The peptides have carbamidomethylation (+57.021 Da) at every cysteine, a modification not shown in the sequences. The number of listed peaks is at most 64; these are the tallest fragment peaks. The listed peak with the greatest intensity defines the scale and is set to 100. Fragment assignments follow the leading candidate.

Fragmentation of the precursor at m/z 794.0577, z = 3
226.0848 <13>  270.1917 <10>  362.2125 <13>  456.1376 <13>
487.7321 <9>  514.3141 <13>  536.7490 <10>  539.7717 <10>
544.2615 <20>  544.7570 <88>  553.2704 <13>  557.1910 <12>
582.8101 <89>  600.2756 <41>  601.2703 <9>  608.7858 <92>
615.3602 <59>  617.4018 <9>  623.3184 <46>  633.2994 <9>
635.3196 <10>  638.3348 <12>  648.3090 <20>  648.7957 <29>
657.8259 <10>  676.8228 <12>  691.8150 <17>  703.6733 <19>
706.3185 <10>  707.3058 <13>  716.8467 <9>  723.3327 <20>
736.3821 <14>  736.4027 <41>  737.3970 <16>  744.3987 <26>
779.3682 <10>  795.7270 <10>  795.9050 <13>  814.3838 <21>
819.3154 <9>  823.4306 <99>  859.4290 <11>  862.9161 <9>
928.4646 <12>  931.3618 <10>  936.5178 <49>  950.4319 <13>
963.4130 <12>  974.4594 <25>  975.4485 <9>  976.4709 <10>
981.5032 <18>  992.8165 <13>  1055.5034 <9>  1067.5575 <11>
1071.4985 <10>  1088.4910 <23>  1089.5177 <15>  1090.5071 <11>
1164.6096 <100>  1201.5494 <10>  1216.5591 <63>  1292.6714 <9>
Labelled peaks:
y6 623.32
y7 +L 736.40
y8 +S 823.43
y9 +L 936.52
y10 +M 1067.56
y11 +P 1164.61
y11²⁺ 582.81
y12 +Q 1292.67
b2 +RL 270.19
b4 +PF 514.31
b5 +T 615.36
b6 +E 744.40
b7 +D 859.43
b9 +ND 1088.49
b9²⁺ 544.76
b10 +Q 1216.56
b10²⁺ 608.79
b13²⁺ +PML 779.37
y12-NH3²⁺ 638.33
b10-NH3²⁺ 600.28
b11-H2O²⁺ 648.31
b11-NH3²⁺ 648.80
b14-NH3²⁺ 814.38
Sequences that fit:
* RLPFTEDNDQPMLSLFNGTGK	very high, 98%
Modifications: none
Elemental formula: C104H162N28O34S
Calculated mass: 2379.1529 Da
Explained intensity: 66%
Bond coverage: 12 of 20
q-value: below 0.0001
Order not fixed by the main ion series: R1-L2, P3-F4, N8-D9, F16-K21

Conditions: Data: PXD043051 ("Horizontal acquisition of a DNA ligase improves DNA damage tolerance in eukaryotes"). Sample from Adineta vaga. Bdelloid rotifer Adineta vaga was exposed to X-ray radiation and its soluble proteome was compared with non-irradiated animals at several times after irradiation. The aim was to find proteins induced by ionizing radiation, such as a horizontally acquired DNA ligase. Experimental condition: material: whole animal soluble protein extract. For digestion, trypsin was used. Acquisition was done on timsTOF Pro.